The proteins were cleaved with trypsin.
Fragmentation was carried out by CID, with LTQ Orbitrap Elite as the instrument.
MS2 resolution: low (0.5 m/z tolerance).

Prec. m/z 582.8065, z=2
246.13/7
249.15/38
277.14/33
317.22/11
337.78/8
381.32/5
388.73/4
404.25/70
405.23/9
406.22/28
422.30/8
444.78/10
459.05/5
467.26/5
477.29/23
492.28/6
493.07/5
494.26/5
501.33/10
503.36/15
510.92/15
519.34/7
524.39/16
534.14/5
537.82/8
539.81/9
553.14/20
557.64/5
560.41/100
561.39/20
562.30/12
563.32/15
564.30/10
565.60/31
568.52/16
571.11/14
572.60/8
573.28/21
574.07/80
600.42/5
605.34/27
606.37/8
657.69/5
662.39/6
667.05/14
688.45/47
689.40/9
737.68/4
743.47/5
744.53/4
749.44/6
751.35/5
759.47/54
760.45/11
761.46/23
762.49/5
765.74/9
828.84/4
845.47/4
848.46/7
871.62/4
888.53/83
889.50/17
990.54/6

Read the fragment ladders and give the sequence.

The neutral mass calculated from the precursor m/z 582.8065 and charge 2+ is 1163.598 Da.

y series, C-terminal end first, starting from the mass of water plus a proton (19.018):
y2 246.13: +227.11 = tentatively A + R, or K/Q + V, or L/I + N, order unknown
y3 317.22: +71.09 = A
y4 404.25: +87.03 = S
y5 503.36: +99.11 = V
y6 560.41: +57.05 = G
y7 688.45: +128.04 = K/Q
y8 759.47: +71.02 = A
y9 888.53: +129.06 = E
Remaining mass between the last y ion and MH+: 276.08 = tentatively E + F, or E + M(+15.99), or L/I + Y, order unknown

b ions: N-terminus first, starting mass one proton (1.007):
b2 277.14: +276.13 = tentatively E + F, or E + M(+15.99), or L/I + Y, order unknown
b3 406.22: +129.08 = E
b4 477.29: +71.07 = A
b5 605.34: +128.05 = K/Q
b6 662.39: +57.05 = G
b7 761.46: +99.07 = V
b8 848.46: +87.00 = S
b10 990.54: +142.08 = maybe A + A
Remaining mass between the last b ion and MH+ - H2O: 156.06 = R

Across the two ladders, b 990.54 to the complement of y 246.13: 71.06 = A

That gives [276.13]EA(K/Q)GVSAAR; these steps do not settle the rest.

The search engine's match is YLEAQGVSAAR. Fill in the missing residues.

276.13: YL, 276.147 by calculation
Whole peptide: calculated 1163.593 Da, measured 1163.598.

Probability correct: 99%
Fragment ions:
mz,ion
246.13,y2
317.22,y3
404.25,y4
503.36,y5
560.41,y6
688.45,y7
759.47,y8
888.53,y9
444.78,y9 2+
501.33,y10 2+
277.14,b2
406.22,b3
477.29,b4
605.34,b5
662.39,b6
761.46,b7
848.46,b8
990.54,b10
743.47,b7-H2O
249.15,a2
574.07,precursor-H2O 2+
405.23,y4 M+1
561.39,y6 M+1
606.37,b5 M+1
689.40,y7 M+1
760.45,y8 M+1
762.49,b7 M+1
889.50,y9 M+1